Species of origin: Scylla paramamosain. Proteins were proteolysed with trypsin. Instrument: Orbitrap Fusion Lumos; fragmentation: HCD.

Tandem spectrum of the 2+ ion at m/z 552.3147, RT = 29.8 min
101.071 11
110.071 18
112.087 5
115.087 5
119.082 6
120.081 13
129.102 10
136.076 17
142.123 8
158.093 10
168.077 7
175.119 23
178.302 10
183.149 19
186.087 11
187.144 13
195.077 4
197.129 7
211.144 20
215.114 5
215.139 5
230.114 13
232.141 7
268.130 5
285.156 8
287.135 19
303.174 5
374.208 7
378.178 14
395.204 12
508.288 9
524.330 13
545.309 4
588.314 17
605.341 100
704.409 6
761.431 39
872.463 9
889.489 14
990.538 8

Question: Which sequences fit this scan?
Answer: ITQGVPLYGR (99%)

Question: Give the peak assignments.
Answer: 101.071 imm(Q), 112.087 imm(R-NH3), 136.076 imm(Y), 158.093 y1-NH3, 175.119 y1, 183.149 int(PL-CO), 186.087 int(QG), 187.144 a2, 197.129 b2-H2O, 211.144 int(PL), 215.114 y2-NH3, 215.139 b2, 230.114 int(TQ), 232.141 y2, 285.156 int(QGV), 287.135 int(TQG), 303.174 y5²⁺, 374.208 int(PLY), 378.178 y3-NH3, 395.204 y3, 508.288 y4, 588.314 y5-NH3, 605.341 y5, 704.409 y6, 761.431 y7, 872.463 y8-NH3, 889.489 y8, 990.538 y9

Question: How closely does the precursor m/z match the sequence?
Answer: With a calculated m/z of 552.3140, the error comes to +1.2 ppm.

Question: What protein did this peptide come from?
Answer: Chitinase (O3P69_011199, A0AAW0STD4), residues 259 to 268.

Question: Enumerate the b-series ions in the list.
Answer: b2.